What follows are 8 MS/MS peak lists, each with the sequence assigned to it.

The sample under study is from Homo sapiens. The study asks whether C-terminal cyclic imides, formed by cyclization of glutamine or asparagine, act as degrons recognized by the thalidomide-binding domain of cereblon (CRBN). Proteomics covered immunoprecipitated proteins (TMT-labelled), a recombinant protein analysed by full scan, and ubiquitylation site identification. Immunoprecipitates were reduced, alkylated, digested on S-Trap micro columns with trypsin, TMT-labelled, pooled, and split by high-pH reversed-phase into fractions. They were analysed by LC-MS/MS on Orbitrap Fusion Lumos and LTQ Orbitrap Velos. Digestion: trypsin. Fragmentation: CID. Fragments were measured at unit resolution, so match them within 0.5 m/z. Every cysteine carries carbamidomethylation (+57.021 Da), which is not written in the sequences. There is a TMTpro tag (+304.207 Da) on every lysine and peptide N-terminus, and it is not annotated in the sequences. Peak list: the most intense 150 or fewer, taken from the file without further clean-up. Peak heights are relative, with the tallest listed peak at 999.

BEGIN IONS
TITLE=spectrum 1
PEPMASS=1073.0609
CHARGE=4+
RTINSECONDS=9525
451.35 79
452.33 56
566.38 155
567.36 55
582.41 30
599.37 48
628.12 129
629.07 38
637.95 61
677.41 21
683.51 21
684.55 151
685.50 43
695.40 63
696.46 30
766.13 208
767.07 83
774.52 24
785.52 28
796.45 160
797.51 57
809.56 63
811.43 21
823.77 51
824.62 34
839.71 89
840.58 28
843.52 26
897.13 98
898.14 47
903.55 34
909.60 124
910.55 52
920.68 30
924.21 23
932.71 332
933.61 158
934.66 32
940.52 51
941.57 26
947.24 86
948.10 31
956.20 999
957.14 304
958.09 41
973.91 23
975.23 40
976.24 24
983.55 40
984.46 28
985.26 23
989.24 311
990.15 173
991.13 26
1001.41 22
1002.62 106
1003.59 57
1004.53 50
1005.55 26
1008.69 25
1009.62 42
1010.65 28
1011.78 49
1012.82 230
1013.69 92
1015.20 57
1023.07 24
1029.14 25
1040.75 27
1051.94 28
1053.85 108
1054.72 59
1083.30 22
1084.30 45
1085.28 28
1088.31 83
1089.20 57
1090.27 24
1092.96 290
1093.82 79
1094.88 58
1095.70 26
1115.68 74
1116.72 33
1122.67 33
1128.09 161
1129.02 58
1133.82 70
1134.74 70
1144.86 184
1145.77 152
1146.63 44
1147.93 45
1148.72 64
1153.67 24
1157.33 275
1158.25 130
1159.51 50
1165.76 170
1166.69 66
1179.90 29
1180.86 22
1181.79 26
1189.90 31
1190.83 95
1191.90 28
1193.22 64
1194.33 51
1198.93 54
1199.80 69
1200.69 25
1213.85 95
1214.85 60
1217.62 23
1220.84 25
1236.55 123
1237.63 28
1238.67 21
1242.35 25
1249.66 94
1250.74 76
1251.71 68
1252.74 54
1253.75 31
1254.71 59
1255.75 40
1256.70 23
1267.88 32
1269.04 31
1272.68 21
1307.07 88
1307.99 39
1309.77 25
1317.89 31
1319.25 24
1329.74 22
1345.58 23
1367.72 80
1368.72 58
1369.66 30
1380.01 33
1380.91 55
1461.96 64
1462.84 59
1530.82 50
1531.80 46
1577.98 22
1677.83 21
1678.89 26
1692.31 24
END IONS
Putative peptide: FM(ox)PIMQWLYFDALECLPEDKEVLTEDK, very likely, 95% or FMPIM(ox)QWLYFDALECLPEDKEVLTEDK, long shot, 5%
The peaks do not settle the modification site.
Calculated mass: 4288.1968 Da; Error: +4.1 ppm; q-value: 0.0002; Protein match: Ubiquitin-like modifier-activating enzyme 1 (UBA1, P22314)
Identified fragments (best match):
mz,ion
451.35,y(1)+
566.38,y(2)+
567.36,y(2)+ isotope
599.37,b(2)+
628.12,b(7)++
684.55,b(8)++
695.40,y(3)+
796.45,y(4)+
797.51,y(4)+ isotope
839.71,b(10)++
897.13,b(11)++
909.60,y(5)+
910.55,y(5)+ isotope
932.71,b(12)++
940.52,b(5)+
941.57,b(5)+ isotope
956.20,y(11)++
989.24,b(13)++
1008.69,y(6)+
1012.82,y(12)++ or y(20)+++
1053.85,b(14)++
1092.96,y(13)++
1157.33,y(14)++
1213.85,y(15)++
1236.55,b(7)-H2O+
1249.66,y(16)++
1254.71,b(7)+
1255.75,b(7)+ isotope
1307.07,y(17)++
1367.72,b(8)+
1368.72,b(8)+ isotope
1530.82,b(9)+
1531.80,b(9)+ isotope
1677.83,b(10)+
1678.89,b(10)+ isotope

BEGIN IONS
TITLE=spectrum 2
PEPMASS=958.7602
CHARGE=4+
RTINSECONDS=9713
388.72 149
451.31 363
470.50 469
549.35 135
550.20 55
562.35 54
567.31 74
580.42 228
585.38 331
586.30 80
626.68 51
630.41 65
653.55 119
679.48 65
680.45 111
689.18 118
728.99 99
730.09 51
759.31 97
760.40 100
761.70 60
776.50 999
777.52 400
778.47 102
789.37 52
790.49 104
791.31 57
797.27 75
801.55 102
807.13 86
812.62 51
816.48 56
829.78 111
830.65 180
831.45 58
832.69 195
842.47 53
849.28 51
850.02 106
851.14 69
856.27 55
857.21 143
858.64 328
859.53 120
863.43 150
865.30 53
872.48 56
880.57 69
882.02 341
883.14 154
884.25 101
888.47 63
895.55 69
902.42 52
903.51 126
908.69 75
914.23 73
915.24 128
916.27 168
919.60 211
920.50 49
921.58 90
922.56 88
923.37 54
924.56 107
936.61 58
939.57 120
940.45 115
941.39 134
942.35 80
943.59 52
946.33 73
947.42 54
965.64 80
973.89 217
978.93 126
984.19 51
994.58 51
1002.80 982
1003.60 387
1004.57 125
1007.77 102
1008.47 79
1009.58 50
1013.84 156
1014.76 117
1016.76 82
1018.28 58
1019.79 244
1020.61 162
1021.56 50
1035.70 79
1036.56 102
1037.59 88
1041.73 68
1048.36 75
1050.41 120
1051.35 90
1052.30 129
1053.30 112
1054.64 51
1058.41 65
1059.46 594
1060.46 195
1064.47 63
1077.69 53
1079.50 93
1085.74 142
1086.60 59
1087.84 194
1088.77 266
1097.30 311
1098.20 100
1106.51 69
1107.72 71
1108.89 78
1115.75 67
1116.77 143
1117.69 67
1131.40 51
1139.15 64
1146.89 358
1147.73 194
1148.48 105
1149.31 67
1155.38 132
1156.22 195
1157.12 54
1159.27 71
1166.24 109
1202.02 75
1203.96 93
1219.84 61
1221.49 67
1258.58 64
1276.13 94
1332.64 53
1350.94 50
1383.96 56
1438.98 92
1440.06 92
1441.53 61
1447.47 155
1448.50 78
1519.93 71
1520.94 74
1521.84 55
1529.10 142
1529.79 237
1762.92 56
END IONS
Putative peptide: AFAGDIANQLATDAVQILGGNGFNTEYPVEK, very likely, 90%
Calculated mass: 3830.9976 Da; Error: +3.7 ppm; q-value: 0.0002; Protein match: Medium-chain specific acyl-CoA dehydrogenase, mitochondrial (ACADM, P11310)
Identified fragments:
mz,ion
388.72,y(4)++
451.31,y(1)+
470.50,y(5)++
562.35,y(2)-H2O+
580.42,y(2)+
585.38,y(7)++
679.48,y(3)+
776.50,y(4)+
777.52,y(4)+ isotope
801.55,y(11)++
858.64,y(13)++
882.02,b(15)++
915.24,y(14)++
921.58,y(5)-H2O+
939.57,y(5)+
1002.80,b(17)++
1035.70,y(16)++
1036.56,a(8)+
1059.46,b(18)++
1064.47,b(8)+
1087.84,b(19)++
1447.47,b(26)++
1529.10,b(27)++
1762.92,b(15)+

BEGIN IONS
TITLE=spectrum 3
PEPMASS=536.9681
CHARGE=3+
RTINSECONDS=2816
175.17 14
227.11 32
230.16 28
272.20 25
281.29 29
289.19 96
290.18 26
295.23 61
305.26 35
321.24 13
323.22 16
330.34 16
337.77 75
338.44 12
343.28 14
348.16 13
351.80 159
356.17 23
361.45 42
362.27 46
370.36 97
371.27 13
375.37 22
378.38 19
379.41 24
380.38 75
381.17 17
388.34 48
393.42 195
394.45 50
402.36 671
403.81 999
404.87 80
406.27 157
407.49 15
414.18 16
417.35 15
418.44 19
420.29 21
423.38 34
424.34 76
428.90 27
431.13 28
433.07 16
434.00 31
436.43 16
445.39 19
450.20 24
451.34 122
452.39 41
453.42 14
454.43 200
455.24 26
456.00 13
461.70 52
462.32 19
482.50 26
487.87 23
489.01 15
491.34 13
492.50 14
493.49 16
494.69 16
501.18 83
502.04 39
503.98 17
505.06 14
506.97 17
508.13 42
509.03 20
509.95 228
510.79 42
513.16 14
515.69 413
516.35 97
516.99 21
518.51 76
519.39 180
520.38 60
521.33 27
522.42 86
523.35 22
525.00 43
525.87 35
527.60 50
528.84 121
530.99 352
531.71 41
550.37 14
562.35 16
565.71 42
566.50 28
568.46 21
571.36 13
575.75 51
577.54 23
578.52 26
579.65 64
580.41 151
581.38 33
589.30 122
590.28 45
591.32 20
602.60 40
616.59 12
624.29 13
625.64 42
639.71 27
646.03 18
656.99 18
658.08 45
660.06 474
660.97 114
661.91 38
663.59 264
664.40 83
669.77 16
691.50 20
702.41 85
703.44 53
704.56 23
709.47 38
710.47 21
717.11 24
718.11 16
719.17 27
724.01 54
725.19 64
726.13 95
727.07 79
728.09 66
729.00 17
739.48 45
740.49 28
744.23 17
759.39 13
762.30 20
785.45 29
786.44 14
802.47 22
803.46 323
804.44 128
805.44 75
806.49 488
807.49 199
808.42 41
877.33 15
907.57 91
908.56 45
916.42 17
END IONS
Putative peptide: FIHTTVCSAIR, very likely, 85%
Calculated mass: 1607.8778 Da; Error: +2.9 ppm; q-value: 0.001; Protein match: Uncharacterized protein C12orf76 (C12orf76, Q8N812)
Identified fragments:
mz,ion
351.80,b(3)++
402.36,b(4)++
403.81,y(7)++
454.43,y(8)++
530.99,precursor-H2O+++
589.30,y(5)-NH3+
590.28,y(5)-NH3+ isotope
702.41,b(3)+
803.46,b(4)+
804.44,b(4)+ isotope
806.49,y(7)+
807.49,y(7)+ isotope
907.57,y(8)+
908.56,y(8)+ isotope

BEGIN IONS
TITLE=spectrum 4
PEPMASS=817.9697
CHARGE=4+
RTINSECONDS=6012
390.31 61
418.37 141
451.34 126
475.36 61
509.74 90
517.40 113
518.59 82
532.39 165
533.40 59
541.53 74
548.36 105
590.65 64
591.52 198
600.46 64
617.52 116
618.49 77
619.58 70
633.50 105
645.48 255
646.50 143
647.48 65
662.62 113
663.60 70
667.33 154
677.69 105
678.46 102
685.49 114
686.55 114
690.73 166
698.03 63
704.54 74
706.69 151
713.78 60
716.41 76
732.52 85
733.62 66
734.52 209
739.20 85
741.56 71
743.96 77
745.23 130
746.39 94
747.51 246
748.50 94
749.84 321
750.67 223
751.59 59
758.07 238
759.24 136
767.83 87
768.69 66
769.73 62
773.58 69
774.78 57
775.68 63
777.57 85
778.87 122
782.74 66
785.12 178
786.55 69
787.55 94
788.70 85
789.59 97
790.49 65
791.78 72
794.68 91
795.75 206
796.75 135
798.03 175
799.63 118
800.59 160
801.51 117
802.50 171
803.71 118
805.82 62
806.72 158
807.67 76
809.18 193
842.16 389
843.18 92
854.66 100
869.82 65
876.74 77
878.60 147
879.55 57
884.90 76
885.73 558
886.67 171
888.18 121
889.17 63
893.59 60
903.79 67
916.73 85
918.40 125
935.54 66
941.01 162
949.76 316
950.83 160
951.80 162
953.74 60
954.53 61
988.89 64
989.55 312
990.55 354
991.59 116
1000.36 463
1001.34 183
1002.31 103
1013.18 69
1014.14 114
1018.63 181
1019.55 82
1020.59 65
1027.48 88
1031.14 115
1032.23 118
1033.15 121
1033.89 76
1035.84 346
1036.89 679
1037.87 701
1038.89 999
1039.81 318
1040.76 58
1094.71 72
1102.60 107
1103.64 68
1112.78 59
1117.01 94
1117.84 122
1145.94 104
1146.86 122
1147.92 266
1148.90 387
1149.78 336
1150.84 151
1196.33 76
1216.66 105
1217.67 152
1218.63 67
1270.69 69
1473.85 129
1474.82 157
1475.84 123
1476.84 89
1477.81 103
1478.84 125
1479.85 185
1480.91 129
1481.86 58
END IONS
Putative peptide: LVTEMGTYATQSALSSSRPTKK, near certain, 99%
Calculated mass: 3267.8318 Da; Error: +5.5 ppm; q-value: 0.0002; Protein match: Coatomer subunit beta (COPB1, P53618)
Identified fragments:
mz,ion
390.31,a(1)+
418.37,b(1)+
451.34,y(1)+
517.40,b(2)+
747.51,b(4)+
748.50,b(4)+ isotope
885.73,y(11)++
935.54,b(6)+
949.76,y(12)++
1000.36,y(13)++
1035.84,y(14)++
1094.71,b(18)++
1196.33,y(17)++
1270.69,b(9)+

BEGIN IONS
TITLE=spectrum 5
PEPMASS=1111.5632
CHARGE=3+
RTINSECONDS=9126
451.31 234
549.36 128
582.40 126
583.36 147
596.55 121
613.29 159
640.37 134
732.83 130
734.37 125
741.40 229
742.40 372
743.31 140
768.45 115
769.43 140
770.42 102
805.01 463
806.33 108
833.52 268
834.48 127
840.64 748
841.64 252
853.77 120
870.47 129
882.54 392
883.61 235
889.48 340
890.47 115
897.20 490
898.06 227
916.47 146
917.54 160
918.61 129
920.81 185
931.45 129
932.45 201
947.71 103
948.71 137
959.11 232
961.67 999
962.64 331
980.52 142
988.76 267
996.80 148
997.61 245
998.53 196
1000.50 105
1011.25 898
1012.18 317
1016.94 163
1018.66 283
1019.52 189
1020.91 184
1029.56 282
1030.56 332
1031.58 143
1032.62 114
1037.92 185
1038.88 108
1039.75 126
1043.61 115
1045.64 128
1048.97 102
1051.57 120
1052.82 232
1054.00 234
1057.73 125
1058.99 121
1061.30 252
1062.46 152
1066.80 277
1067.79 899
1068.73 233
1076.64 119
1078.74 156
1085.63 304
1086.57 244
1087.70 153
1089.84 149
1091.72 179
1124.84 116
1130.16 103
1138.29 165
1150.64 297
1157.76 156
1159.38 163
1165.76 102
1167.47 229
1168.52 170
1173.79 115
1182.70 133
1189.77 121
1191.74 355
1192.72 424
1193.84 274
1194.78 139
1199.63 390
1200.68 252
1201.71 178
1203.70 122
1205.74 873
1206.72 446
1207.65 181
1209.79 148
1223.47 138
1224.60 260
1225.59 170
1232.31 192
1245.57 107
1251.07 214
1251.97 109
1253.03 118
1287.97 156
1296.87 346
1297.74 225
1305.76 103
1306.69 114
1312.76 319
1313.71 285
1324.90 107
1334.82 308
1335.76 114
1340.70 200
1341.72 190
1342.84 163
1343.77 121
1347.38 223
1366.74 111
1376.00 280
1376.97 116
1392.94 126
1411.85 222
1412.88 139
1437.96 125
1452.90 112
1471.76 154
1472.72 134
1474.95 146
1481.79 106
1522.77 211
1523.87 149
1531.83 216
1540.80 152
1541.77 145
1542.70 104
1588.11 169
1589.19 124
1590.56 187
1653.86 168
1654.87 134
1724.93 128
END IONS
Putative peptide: EDANVFASAMMHALEVLNSQETGPTLPR, near certain, 99%
Calculated mass: 3331.6502 Da; Error: +5.3 ppm; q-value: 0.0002; Protein match: Protein enabled homolog (ENAH, Q8N8S7)
Identified fragments:
mz,ion
549.36,b(2)+
583.36,y(5)+
640.37,y(6)+
734.37,b(4)+
741.40,y(7)+
805.01,b(12)++
833.52,b(5)+
834.48,b(5)+ isotope
840.64,b(13)++
870.47,y(8)+
897.20,b(14)++
931.45,y(17)++
961.67,b(15)++
980.52,b(6)+ or y(9)-H2O+
1011.25,b(16)++
1051.57,b(7)+
1067.79,b(17)++
1085.63,y(10)+
1086.57,y(10)+ isotope
1124.84,b(18)++
1191.74,b(9)-H2O+
1199.63,y(11)+
1200.68,y(11)+ isotope
1209.79,b(9)+
1232.31,b(20)++
1296.87,b(21)++
1312.76,y(12)+
1313.71,y(12)+ isotope
1340.70,b(10)+
1341.72,b(10)+ isotope
1347.38,b(22)++
1376.00,b(23)++
1392.94,y(26)++
1411.85,y(13)+
1412.88,y(13)+ isotope
1471.76,b(11)+
1472.72,b(11)+ isotope
1474.95,b(25)++
1540.80,y(14)+
1541.77,y(14)+ isotope
1653.86,y(15)+
1654.87,y(15)+ isotope
1724.93,y(16)+

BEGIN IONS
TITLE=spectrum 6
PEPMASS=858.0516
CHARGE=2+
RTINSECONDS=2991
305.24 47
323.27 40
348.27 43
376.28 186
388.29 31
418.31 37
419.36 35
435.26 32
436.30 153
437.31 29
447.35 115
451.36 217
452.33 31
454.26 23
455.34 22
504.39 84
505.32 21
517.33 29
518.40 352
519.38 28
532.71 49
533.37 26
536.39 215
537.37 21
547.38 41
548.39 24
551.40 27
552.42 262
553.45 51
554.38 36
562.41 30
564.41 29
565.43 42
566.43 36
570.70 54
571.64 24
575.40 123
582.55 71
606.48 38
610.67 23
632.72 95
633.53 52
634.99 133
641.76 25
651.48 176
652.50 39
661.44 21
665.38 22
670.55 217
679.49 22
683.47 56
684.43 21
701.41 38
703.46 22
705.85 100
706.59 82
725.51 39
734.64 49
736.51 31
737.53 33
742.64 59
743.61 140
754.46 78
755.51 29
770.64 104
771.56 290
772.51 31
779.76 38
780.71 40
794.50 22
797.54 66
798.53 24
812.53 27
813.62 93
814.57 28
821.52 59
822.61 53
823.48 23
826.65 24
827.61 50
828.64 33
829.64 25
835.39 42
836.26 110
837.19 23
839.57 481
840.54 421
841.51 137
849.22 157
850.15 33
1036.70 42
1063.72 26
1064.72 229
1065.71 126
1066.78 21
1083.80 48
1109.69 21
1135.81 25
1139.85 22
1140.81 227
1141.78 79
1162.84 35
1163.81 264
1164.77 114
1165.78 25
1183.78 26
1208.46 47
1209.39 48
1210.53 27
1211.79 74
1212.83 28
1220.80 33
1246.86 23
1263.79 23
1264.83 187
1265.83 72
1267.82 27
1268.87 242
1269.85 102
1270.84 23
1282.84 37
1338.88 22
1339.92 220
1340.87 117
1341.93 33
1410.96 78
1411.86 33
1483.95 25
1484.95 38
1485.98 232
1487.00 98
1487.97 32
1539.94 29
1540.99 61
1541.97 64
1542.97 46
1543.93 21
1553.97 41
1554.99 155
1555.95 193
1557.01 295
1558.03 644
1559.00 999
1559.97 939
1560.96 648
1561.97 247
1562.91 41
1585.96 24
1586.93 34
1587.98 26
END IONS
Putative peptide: AAGAGKVTK, near certain, 99%
Calculated mass: 1714.0923 Da; Error: -2.1 ppm; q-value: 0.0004
Identified fragments:
mz,ion
348.27,a(1)+
376.28,b(1)+
447.35,b(2)+
451.36,y(1)+
452.33,y(1)+ isotope
504.39,b(3)+
505.32,b(3)+ isotope
552.42,y(2)+
553.45,y(2)+ isotope
575.40,b(4)+
634.99,y(7)++
651.48,y(3)+
652.50,y(3)+ isotope
670.55,y(8)++
849.22,precursor-H2O++
1064.72,b(6)+
1065.71,b(6)+ isotope
1083.80,y(4)+
1140.81,y(5)+
1141.78,y(5)+ isotope
1163.81,b(7)+
1164.77,b(7)+ isotope
1211.79,y(6)+
1212.83,y(6)+ isotope
1246.86,b(8)-H2O+
1264.83,b(8)+
1265.83,b(8)+ isotope
1268.87,y(7)+
1269.85,y(7)+ isotope
1339.92,y(8)+
1340.87,y(8)+ isotope

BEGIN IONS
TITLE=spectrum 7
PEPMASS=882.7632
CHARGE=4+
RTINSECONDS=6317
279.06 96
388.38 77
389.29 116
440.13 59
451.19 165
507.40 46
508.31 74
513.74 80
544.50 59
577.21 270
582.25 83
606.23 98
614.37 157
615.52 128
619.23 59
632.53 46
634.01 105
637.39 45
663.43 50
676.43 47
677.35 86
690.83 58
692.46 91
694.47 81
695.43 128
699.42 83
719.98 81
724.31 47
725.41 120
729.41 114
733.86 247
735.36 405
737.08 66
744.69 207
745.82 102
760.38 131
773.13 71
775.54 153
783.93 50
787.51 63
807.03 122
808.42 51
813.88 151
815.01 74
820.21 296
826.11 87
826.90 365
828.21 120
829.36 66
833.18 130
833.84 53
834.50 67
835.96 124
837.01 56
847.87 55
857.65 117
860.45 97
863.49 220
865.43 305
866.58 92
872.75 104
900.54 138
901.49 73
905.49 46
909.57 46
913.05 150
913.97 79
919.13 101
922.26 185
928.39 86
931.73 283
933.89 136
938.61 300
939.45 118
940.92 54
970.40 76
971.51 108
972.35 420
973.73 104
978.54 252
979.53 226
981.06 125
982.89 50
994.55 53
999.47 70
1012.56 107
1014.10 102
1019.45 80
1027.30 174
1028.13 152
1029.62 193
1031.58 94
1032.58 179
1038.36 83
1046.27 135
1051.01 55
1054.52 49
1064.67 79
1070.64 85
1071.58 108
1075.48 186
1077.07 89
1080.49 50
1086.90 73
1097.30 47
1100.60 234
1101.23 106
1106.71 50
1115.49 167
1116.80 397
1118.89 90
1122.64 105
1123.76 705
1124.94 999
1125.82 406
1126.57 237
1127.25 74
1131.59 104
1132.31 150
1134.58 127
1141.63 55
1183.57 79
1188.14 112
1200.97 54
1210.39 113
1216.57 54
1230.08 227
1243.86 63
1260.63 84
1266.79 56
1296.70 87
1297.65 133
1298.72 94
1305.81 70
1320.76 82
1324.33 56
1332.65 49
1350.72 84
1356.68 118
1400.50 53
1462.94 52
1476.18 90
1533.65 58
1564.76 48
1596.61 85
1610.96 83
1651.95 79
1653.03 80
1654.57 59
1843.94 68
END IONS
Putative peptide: SAEKEISLWFKPEELVDYK, near certain, 99%
Calculated mass: 3527.0069 Da; Error: +4.7 ppm; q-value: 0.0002; Protein match: Nucleoside diphosphate kinase B (NME2, P22392)
Identified fragments:
mz,ion
451.19,y(1)+
577.21,y(9)+++ or b(5)++
614.37,y(2)+
634.01,b(6)++
677.35,b(7)++
729.41,y(3)+
733.86,b(8)++
826.90,b(9)++
865.43,y(9)++
900.54,b(10)++
938.61,y(10)++
972.35,b(17)+++
1031.58,y(11)++
1070.64,y(6)+
1116.80,b(11)++
1131.59,y(13)++
1188.14,y(14)++
1230.08,b(13)++
1266.79,b(6)+
1296.70,y(8)+
1350.72,b(15)++
1400.50,b(16)++
1533.65,y(17)++

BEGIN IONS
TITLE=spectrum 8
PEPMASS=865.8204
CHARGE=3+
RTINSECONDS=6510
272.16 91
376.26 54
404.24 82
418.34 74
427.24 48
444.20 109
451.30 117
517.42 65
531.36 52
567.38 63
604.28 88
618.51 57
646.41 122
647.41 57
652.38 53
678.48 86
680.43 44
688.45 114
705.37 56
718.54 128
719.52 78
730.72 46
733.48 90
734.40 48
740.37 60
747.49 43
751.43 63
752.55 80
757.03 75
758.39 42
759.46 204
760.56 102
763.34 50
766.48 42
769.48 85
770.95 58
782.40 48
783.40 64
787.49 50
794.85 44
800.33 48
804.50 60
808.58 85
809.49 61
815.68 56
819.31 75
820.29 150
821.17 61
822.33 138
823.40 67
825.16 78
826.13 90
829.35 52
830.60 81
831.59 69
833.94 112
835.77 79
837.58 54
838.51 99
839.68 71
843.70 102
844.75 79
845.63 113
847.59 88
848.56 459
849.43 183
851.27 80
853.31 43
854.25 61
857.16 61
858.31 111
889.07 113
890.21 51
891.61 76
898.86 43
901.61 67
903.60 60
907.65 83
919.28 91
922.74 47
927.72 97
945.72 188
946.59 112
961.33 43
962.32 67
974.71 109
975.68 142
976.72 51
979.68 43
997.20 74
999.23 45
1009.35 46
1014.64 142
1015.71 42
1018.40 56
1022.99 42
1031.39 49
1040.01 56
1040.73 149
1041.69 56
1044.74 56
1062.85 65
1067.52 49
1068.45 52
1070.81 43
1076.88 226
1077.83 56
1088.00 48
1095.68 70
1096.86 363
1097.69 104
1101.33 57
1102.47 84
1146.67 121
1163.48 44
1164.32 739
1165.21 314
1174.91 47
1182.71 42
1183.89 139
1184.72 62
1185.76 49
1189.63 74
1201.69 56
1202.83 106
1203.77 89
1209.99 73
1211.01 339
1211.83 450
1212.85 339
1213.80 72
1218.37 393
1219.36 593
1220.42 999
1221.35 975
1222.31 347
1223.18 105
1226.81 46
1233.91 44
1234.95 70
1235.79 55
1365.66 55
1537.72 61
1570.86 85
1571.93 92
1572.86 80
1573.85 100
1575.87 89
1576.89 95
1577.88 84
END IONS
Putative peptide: VLELVSITANKNTCPGDR, near certain, 99%
Calculated mass: 2594.4347 Da; Error: +1.8 ppm; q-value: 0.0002; Protein match: Serine hydroxymethyltransferase, mitochondrial (SHMT2, P34897)
Identified fragments:
mz,ion
272.16,y(2)-H2O+
376.26,a(1)+
404.24,b(1)+
444.20,y(4)+
517.42,b(2)+
604.28,y(5)+
618.51,a(3)+
646.41,b(3)+
647.41,b(3)+ isotope
705.37,y(6)+
759.46,b(4)+
760.56,b(4)+ isotope
769.48,y(11)++
819.31,y(7)+
826.13,y(12)++
830.60,a(5)+
889.07,b(11)++
919.28,y(14)++
927.72,b(6)-H2O+
945.72,b(6)+
946.59,b(6)+ isotope
975.68,y(15)++
1040.01,y(16)++
1076.88,b(14)++
1096.86,y(17)++
1211.01,b(17)++
1365.66,y(9)+
1537.72,y(11)+